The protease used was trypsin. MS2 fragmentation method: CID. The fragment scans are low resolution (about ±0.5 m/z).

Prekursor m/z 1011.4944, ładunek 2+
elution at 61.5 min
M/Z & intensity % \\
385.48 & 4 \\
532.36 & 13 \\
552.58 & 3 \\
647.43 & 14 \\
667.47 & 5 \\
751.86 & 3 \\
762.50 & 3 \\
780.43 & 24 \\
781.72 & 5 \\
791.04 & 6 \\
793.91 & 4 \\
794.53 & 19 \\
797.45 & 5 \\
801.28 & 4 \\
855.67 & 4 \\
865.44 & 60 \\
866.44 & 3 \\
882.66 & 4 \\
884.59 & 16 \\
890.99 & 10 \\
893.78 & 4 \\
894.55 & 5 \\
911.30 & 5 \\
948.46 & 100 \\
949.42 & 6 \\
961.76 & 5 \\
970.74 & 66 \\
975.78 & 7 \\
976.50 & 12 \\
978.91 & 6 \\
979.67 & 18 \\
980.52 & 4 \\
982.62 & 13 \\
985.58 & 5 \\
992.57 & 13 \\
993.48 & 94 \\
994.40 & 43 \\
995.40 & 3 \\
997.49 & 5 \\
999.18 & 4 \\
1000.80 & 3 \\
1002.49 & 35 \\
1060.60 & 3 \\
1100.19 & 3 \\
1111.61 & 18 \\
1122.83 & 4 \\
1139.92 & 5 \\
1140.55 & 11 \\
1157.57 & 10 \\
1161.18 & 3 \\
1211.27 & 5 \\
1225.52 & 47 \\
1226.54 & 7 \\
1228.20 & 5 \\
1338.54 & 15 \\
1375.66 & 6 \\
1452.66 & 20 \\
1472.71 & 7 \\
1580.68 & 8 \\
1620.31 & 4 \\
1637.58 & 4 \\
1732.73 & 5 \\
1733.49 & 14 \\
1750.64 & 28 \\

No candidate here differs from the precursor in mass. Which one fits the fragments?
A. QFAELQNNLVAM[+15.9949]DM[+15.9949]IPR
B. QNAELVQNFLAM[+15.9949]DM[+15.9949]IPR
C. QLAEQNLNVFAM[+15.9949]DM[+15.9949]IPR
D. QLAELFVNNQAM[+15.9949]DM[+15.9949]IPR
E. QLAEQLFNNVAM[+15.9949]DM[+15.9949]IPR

Candidate C: QLAEQNLNVFAM[+15.9949]DM[+15.9949]IPR.

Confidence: secure
Peak assignments: y4 = 532.36, y5 = 647.43, y6 = 794.53, y7 = 865.44, y9 = 1111.61, y10 = 1225.52, y11 = 1338.54, y12 = 1452.66, y13 = 1580.68, y13++ = 791.04, y14++ = 855.67, y15++ = 890.99, b7 = 797.45, b8 = 911.30, b10 = 1157.57, b12 = 1375.66, b14 = 1637.58, b15 = 1750.64, b6-NH3 = 667.47, b7-NH3 = 780.43, b8-NH3 = 894.55, b9-H2O = 992.57, b9-NH3 = 993.48, b10-NH3 = 1140.55, b13-H2O = 1472.71, b15-H2O = 1732.73, a9 = 982.62, prec-H2O++ = 1002.49, y7 13C = 866.44, b9-NH3 13C = 994.40, y10 13C = 1226.54